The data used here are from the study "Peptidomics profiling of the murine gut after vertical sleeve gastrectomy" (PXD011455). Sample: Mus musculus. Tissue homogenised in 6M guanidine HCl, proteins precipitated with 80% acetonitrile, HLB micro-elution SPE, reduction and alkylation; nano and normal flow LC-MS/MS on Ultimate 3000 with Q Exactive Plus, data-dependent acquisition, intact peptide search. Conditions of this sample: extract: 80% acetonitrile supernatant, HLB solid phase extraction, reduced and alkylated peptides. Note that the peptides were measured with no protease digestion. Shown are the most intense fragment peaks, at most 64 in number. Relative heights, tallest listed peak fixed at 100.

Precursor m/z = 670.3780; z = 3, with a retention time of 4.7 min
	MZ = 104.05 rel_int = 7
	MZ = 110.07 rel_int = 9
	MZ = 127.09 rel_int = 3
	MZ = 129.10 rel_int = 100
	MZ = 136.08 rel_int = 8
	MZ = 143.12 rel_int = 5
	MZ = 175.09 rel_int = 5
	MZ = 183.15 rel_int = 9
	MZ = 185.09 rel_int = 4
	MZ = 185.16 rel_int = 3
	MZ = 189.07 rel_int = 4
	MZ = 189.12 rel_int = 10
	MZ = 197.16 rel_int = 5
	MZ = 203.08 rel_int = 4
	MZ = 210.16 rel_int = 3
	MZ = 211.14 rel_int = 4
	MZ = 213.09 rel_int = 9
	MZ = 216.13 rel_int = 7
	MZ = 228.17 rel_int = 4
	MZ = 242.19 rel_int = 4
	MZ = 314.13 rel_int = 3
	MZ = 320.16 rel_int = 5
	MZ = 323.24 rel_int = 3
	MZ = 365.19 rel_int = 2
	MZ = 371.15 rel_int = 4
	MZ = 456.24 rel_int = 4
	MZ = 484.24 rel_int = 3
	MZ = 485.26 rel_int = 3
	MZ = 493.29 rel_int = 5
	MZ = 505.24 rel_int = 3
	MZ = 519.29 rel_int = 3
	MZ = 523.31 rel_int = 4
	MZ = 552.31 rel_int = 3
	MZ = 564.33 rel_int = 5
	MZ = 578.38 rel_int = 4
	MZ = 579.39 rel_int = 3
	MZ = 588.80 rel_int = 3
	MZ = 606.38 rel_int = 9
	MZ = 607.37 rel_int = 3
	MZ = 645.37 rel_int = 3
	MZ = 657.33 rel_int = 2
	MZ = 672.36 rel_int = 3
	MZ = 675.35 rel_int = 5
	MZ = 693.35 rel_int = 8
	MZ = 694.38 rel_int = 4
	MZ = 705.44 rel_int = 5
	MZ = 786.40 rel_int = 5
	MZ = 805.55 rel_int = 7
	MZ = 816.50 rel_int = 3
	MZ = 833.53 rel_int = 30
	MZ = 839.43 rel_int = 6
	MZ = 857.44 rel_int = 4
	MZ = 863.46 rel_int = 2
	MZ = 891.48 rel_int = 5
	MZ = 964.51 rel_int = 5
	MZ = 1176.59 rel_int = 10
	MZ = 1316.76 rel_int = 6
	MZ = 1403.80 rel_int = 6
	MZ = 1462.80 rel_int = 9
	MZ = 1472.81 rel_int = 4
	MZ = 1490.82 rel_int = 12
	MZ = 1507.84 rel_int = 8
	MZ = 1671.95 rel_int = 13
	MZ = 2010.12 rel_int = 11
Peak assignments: 833.53 [b7] | 1671.95 [b16-H2O] | 1490.82 [b14] | 1176.59 [y12] | 189.12 [y2] | 110.07 [imm. H] | 693.35 [y7] | 104.05 [imm. M] | 1316.76 [b12] | 1403.80 [b13] | 891.48 [y17++] | 320.16 [y3] | 675.35 [y7-H2O] | 964.51 [y10] | 228.17 [b2] | 1472.81 [b14-H2O] | 523.31 [b9++] | 211.14 [b2-NH3] | 371.15 [internal PDTG] | 816.50 [b7-NH3] | 210.16 [b2-H2O] | 323.24 [b3-H2O] | 314.13 [internal PDT] | 519.29 [y5] | 588.80 [y12++] | 579.39 [b5-H2O] | 484.24 [internal PDTGI] | 863.46 [y9] | 365.19 [internal QVH] | 657.33 [y13++]
Call: KVLKQVHPDTGISSKAMGI [very high]
Modifications: none
Theoretical neutral mass: 2008.1139 Da
Precursor mass error: -0.9 ppm
Share of listed intensity explained: 40%
Bond coverage: 10 of 18
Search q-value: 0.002
Observed mass: 2008.112 Da
Order not shown by the fragments: K1-V2, L3-V6, P8-D9, G11-I12, K15-A16, G18-I19